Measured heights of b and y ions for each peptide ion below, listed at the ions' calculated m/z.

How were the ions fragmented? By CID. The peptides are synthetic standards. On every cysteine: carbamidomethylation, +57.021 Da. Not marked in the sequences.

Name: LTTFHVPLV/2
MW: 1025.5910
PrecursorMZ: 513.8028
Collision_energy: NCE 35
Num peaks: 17
215.139 16 b2
231.170 5 y2
328.223 39 y3
398.721 9 b7^2
406.737 7 y7^2
427.292 10 y4
455.263 100 b8^2
457.261 4 y8^2
463.255 1 b4
564.350 5 y5
600.314 7 b5
699.382 43 b6
711.419 7 y6
796.435 14 b7
812.466 56 y7
909.519 63 b8
913.514 6 y8

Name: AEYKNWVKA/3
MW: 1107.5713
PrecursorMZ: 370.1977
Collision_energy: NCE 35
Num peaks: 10
201.087 17 b2
218.150 1 y2
252.152 1 y4^2
317.218 5 y3
364.150 14 b3
446.222 2 b7^2
454.753 100 y7^2
510.269 6 b8^2
519.274 10 y8^2
617.341 1 y5

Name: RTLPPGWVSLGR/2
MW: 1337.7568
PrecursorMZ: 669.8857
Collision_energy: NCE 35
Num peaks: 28
232.140 3 y2
258.156 7 b2
345.224 3 y3
371.240 40 b3
404.727 7 b7^2
432.257 7 y4
436.243 7 y8^2
454.261 13 b8^2
468.293 40 b4
484.769 50 y9^2
497.777 7 b9^2
531.325 13 y5
541.311 10 y10^2
554.319 7 b10^2
565.346 10 b5
582.830 13 b11^2
591.835 10 y11^2
622.367 17 b6
774.426 7 y7
808.446 23 b7
871.478 23 y8
907.515 37 b8
968.531 100 y9
994.547 20 b9
1081.615 47 y10
1107.631 20 b10
1164.652 43 b11
1182.663 77 y11

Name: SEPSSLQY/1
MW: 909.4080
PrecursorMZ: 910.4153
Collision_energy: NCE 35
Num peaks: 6
310.140 2 y2
423.224 1 y3
510.256 1 y4
601.283 17 b6
694.341 100 y6
729.341 30 b7

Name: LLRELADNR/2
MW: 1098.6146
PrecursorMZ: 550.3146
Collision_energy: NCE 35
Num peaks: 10
175.119 2 y1
289.162 65 y2
383.277 2 b3
512.319 2 b4
588.310 2 y5
625.403 1 b5
696.440 2 b6
717.353 2 y6
811.467 100 b7
925.510 3 b8

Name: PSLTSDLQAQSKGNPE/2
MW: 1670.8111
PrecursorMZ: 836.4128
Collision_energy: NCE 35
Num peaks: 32
245.113 20 y2
298.176 2 b3
359.156 2 y3
399.224 6 b4
415.704 2 y8^2
416.178 2 y4
486.256 3 b5
544.273 10 y5
601.283 18 b6
631.305 31 y6
637.305 1 y12^2
657.338 3 b13^2
687.828 3 y13^2
714.367 57 b7
744.370 5 y14^2
759.363 13 y7
762.886 18 b15^2
787.886 3 y15^2
830.400 1 y8
842.425 5 b8
913.463 13 b9
958.459 17 y9
1041.521 17 b10
1071.543 28 y10
1128.553 6 b11
1186.570 11 y11
1256.648 16 b12
1273.602 14 y12
1313.670 6 b13
1374.650 12 y13
1427.713 100 b14
1487.734 3 y14

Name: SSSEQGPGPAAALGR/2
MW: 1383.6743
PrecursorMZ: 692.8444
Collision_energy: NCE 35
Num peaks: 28
232.140 14 y2
328.198 2 y7^2
345.224 22 y3
391.146 6 b4
405.235 3 y9^2
416.262 28 y4
433.746 3 y10^2
487.299 19 y5
497.775 17 y11^2
519.205 17 b5
558.336 13 y6
562.296 7 y12^2
576.226 19 b6
605.812 23 y13^2
649.328 3 y14^2
655.389 22 y7
673.279 2 b7
712.410 9 y8
730.300 4 b8
809.463 87 y9
866.484 100 y10
898.390 8 b10
969.427 12 b11
994.543 18 y11
1040.464 11 b12
1123.585 2 y12
1153.548 17 b13
1210.617 4 y13